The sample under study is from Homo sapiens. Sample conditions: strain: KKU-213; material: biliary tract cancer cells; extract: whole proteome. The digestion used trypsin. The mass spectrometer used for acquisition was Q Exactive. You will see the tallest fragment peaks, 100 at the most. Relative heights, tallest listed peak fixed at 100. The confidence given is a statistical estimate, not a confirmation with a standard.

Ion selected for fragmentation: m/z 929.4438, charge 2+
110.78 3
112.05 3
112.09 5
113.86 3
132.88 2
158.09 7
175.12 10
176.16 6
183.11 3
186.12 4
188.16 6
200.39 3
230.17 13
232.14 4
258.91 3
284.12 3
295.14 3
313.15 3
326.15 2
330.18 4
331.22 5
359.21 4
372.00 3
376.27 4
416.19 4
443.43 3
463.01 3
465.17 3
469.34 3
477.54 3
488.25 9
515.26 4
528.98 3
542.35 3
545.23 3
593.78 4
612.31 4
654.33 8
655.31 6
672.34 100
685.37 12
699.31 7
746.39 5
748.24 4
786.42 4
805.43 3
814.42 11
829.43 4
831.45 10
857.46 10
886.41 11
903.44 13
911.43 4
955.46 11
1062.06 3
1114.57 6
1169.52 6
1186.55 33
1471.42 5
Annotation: 175.12 (y1 +R) | 232.14 (y2 +G) | 672.34 (y6) | 955.46 (y9 +PAD) | 359.21 (b1 +[TMT6plex]-E) | 488.25 (b2 +E) | 903.44 (b6) | 1186.55 (b9 +PAD) | 593.78 (b9++) | 158.09 (y1-NH3) | 654.33 (y6-H2O) | 655.31 (y6-NH3) | 886.41 (b6-NH3) | 1169.52 (b9-NH3) | 331.22 (a1) | 284.12 (internal-DPA) | 295.14 (internal-PSQ-H2O) | 313.15 (internal-PSQ) | 416.19 (internal-GSRD) | 112.09 (imm. R-NH3) | 230.17 (tag ion)
Peptide call: [TMT6plex]-EEGSRDPADPSQQGR
Confidence in the match: 0.90
Modifications: a TMT 6/10/11-plex tag on the N-terminus
Precursor error: -4.6 ppm
Explained intensity: 61%
Bonds covered: 6 of 14
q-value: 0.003
Species: Homo sapiens
Residues whose order the peaks leave open: G3-D6, P7-D9, P10-Q13